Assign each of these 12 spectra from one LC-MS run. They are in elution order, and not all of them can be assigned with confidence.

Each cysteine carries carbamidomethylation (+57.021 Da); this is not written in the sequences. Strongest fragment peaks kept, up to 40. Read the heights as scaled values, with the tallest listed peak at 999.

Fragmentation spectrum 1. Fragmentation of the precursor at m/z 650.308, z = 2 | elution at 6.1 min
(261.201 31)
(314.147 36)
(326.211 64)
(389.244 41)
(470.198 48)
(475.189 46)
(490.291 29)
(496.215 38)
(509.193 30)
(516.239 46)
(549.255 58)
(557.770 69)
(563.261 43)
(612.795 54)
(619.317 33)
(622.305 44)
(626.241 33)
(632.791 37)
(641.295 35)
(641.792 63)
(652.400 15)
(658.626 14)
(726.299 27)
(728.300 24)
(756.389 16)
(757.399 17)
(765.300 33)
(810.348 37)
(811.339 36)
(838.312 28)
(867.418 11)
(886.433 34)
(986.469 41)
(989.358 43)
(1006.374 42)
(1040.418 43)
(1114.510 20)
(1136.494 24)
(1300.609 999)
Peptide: GQQTEHETEIK
Match confidence: firm, 99%
Competing matches: nothing close
Intensity explained: 25% | Backbone bonds with an ion: 6 of 10
Ion assignments: b3 314.147 | y3 389.244 | y4 490.291 | QTEH internal 496.215 | y9-17(2+) 549.255 | y9(2+) 557.770 | y10-18(2+) 612.795 | p-18(2+) 641.295 | p-17(2+) 641.792 | y6 756.389 | b7 810.348 | y7-18 867.418 | y8 986.469 | b9 1040.418 | b10-17 1136.494

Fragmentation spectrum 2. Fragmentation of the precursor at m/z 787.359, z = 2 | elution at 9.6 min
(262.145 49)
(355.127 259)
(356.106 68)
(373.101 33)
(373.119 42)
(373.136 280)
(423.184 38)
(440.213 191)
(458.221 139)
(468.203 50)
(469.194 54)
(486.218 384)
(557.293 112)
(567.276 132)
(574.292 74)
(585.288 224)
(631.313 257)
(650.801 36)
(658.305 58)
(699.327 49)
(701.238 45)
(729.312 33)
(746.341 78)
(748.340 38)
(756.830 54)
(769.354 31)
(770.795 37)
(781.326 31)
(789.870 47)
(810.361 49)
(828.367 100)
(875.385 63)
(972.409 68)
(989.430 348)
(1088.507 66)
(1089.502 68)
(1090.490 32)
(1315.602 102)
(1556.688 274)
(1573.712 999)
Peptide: EENIVNEDGPNTSR
Match confidence: firm, 99%
Competing matches: nothing close
Intensity explained: 81% | Backbone bonds with an ion: 8 of 13
Ion assignments: b3-18 355.127 | b3-17 356.106 | b3 373.136 | a4 458.221 | b4-18 468.203 | b4-17 469.194 | b4 486.218 | a5 557.293 | b5-18 567.276 | y5 574.292 | b5 585.288 | y6 631.313 | y12(2+) 658.305 | b6 699.327 | y7-17 729.312 | y7 746.341 | b7-18 810.361 | b7 828.367 | y8 875.385 | y9-17 972.409 | y9 989.430 | y10 1088.507 | y10 iso1 1089.502 | y12 1315.602 | p 1573.712

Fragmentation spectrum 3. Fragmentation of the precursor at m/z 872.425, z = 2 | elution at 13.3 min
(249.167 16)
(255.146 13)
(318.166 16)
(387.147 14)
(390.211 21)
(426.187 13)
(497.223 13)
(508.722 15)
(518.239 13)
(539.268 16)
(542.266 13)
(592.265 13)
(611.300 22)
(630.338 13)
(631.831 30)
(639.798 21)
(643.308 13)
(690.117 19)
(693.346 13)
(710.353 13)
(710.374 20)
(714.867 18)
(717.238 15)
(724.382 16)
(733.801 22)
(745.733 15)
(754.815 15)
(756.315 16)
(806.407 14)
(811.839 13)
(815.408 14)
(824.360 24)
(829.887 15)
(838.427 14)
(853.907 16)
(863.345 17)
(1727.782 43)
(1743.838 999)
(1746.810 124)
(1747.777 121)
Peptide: DSNGNTPLHIAAYQSR
Match confidence: tentative, 60%
Competing matches: nothing close
Ion assignments: y3 390.211 | y15-17(2+) 806.407 | p 1743.838

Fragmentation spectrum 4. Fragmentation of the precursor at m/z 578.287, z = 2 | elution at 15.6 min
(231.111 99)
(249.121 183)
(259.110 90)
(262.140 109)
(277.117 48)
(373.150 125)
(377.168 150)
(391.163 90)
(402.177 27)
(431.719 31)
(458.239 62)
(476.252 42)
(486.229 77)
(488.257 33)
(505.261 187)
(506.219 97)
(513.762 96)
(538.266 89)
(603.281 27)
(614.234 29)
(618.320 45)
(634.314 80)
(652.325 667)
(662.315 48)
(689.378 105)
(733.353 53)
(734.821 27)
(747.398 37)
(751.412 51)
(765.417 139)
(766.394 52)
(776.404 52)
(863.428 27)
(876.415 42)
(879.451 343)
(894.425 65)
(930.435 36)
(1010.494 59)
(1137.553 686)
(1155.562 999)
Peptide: EFNIFKDDK
Match confidence: firm, 99%
Competing matches: nothing close
Intensity explained: 67% | Backbone bonds with an ion: 7 of 8
Ion assignments: a2 249.121 | b2-18 259.110 | y2 262.140 | b2 277.117 | b3-18 373.150 | y3 377.168 | b3 391.163 | y7-17(2+) 431.719 | b4-18 486.229 | y4 505.261 | y8(2+) 513.762 | y5-18 634.314 | y5 652.325 | y6-18 747.398 | y6 765.417 | b7-18 876.415 | y7 879.451 | b7 894.425 | p 1155.562

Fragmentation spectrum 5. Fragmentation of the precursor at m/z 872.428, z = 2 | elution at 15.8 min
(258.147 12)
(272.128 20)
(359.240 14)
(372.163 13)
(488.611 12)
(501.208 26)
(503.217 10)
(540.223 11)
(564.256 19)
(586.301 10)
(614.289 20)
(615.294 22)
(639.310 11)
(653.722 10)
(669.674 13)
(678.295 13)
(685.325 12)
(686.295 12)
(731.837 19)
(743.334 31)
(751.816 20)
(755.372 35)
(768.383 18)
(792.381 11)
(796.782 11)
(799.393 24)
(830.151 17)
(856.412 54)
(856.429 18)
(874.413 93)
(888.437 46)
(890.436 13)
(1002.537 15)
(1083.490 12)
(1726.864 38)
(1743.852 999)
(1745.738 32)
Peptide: FSHELELPINSSGGEK
Match confidence: firm, 99%
Competing matches: nothing close
Intensity explained: 72% | Backbone bonds with an ion: 8 of 15
Ion assignments: y2-18 258.147 | b3 372.163 | b4 501.208 | y6 564.256 | b5 614.289 | y7 678.295 | b6 743.334 | y14(2+) 755.372 | b7 856.412 | y9 888.437 | p 1743.852

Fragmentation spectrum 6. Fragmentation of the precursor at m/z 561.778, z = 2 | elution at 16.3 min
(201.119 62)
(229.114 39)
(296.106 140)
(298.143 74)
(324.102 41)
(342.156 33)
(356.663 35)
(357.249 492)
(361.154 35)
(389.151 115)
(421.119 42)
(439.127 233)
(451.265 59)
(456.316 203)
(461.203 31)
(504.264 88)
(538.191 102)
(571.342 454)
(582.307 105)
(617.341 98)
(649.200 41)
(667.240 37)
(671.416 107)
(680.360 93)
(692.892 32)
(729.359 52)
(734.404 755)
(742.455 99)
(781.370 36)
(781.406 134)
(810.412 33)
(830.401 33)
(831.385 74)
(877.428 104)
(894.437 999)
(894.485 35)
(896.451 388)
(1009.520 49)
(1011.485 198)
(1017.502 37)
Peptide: DLCYDVPIK
Match confidence: firm, 99%
Competing matches: nothing close
Intensity explained: 63% | Backbone bonds with an ion: 6 of 8
Ion assignments: a2 201.119 | b2 229.114 | CY-28 internal 296.106 | CY internal 324.102 | y3 357.249 | a3 361.154 | b3 389.151 | CYD internal 439.127 | y4 456.316 | y8(2+) 504.264 | y5 571.342 | b5 667.240 | y6 734.404 | y7 894.437

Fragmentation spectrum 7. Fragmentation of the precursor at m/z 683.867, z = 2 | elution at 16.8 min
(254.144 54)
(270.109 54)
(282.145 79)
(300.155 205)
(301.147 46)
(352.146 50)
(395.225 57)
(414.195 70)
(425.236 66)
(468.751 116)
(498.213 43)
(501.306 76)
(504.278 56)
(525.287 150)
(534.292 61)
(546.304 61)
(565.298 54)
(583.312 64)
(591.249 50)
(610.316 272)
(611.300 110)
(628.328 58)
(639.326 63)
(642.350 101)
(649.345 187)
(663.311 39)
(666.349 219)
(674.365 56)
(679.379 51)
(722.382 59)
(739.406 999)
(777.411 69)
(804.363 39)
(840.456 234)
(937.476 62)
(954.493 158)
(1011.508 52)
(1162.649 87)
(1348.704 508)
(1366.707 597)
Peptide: EGLLNTPPIEGAR
Match confidence: good, 90%
Competing matches: nothing close
Intensity explained: 53% | Backbone bonds with an ion: 5 of 12
Ion assignments: b3-18 282.145 | b3 300.155 | b4-18 395.225 | y9-18(2+) 468.751 | y10-18(2+) 525.287 | y10(2+) 534.292 | PPIEGA internal 565.298 | b6-18 610.316 | b6-17 611.300 | b6 628.328 | y6 642.350 | y7-17 722.382 | y7 739.406 | y8 840.456 | y9-17 937.476 | y9 954.493 | y11-18 1162.649

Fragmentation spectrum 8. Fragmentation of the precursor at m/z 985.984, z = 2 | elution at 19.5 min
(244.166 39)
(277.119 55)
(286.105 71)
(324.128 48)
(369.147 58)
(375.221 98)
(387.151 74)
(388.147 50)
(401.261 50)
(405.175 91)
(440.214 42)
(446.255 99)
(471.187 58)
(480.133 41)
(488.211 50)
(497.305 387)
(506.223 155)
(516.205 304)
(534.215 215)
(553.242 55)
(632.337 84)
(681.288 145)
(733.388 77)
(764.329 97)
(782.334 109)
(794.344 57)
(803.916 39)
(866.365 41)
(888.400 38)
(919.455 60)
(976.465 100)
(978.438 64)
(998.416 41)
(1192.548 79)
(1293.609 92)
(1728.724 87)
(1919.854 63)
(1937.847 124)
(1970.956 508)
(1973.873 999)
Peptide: LMGVDSEEEEIELPPGVK
Match confidence: tentative, 60%
Competing matches: nothing close
Ion assignments: y5 497.305 | p 1970.956

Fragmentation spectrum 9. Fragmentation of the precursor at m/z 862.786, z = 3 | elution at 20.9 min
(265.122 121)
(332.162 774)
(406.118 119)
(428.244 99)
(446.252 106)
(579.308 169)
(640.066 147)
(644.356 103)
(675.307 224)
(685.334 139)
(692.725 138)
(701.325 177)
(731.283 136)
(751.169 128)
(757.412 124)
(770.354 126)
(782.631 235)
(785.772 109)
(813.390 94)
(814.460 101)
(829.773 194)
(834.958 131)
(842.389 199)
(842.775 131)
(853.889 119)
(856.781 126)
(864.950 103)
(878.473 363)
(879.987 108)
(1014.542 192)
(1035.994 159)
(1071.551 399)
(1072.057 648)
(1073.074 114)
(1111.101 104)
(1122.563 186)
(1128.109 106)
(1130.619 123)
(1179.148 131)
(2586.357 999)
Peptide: TMVLDDGVEINYIEIKPANLNPK
Match confidence: tentative, 60%
Competing matches: nothing close
Ion assignments: b3 332.162 | b6 675.307 | y13(2+) 757.412 | b8-18 813.390 | p-18(3+) 856.781 | y15(2+) 878.473 | y19(2+) 1071.551 | y19(2+) iso1 1072.057 | y20(2+) 1128.109

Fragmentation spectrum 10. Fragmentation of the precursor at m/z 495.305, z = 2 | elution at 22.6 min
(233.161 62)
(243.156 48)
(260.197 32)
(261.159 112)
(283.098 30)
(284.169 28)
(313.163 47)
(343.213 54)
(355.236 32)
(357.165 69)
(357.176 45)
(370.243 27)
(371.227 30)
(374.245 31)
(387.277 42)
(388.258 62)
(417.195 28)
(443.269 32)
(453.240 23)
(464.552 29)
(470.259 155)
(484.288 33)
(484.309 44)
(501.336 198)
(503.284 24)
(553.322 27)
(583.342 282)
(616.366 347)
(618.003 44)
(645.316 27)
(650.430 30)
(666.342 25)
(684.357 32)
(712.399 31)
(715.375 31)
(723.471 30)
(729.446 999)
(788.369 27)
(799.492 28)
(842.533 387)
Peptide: FLLDLQIK
Match confidence: firm, 99%
Competing matches: nothing close
Intensity explained: 71% | Backbone bonds with an ion: 6 of 7
Ion assignments: a2 233.161 | y2 260.197 | b2 261.159 | LQI internal 355.236 | DLQ internal 357.176 | y3-18 370.243 | y3-17 371.227 | b3 374.245 | y3 388.258 | LDLQ internal 470.259 | y4-17 484.309 | y4 501.336 | y5 616.366 | b6-18 712.399 | y6 729.446 | y7 842.533

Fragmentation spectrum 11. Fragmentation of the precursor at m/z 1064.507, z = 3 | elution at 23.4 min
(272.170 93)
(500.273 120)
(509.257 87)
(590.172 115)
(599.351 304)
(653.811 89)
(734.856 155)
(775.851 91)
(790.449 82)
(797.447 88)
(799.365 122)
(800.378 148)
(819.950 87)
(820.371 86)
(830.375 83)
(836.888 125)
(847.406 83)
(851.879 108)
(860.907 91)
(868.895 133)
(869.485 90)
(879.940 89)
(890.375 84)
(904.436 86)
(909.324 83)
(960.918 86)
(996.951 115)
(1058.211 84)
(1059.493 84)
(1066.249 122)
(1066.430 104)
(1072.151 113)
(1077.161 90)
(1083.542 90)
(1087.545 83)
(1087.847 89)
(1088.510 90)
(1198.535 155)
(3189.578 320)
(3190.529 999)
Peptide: QHYSATPTAFVTMDSVANAQMAAQAVLDPR
Match confidence: tentative, 60%
Competing matches: nothing close
Ion assignments: y2 272.170 | y5 599.351 | b14(2+) 775.851 | b16(2+) 868.895 | y8 869.485 | b17(2+) 904.436 | b19(2+) 996.951

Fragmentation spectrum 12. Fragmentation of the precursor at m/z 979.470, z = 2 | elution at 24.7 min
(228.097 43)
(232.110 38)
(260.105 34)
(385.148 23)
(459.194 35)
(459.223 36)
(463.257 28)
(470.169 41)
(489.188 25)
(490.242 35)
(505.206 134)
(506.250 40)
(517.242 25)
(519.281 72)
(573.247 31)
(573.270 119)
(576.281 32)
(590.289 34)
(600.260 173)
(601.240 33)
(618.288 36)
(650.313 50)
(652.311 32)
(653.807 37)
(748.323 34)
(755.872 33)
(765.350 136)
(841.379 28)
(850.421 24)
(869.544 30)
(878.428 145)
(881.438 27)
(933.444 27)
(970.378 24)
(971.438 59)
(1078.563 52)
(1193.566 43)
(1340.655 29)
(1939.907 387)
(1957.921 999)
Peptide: QMTSGIFDTVIDMGSDIK
Match confidence: good, 90%
Competing matches: nothing close
Intensity explained: 57% | Backbone bonds with an ion: 10 of 17
Ion assignments: a2 232.110 | b2 260.105 | VIDM internal 459.223 | b5 505.206 | y5 519.281 | b6 618.288 | y6 650.313 | b7-17 748.323 | y14(2+) 755.872 | b7 765.350 | y8 878.428 | y10 1078.563 | b11 1193.566 | y12 1340.655 | p 1957.921

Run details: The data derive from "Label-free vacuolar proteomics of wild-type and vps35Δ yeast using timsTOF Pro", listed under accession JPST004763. The sample was taken from Saccharomyces cerevisiae. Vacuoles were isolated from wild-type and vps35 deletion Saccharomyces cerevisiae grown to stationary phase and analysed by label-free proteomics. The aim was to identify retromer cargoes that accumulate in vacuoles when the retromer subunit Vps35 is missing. Isolated vacuoles digested with the iST kit; label-free DDA-PASEF on a timsTOF Pro; searched against UniProt yeast with PEAKS Studio X at 1% FDR. The digestion used trypsin. The peptides were measured on timsTOF Pro.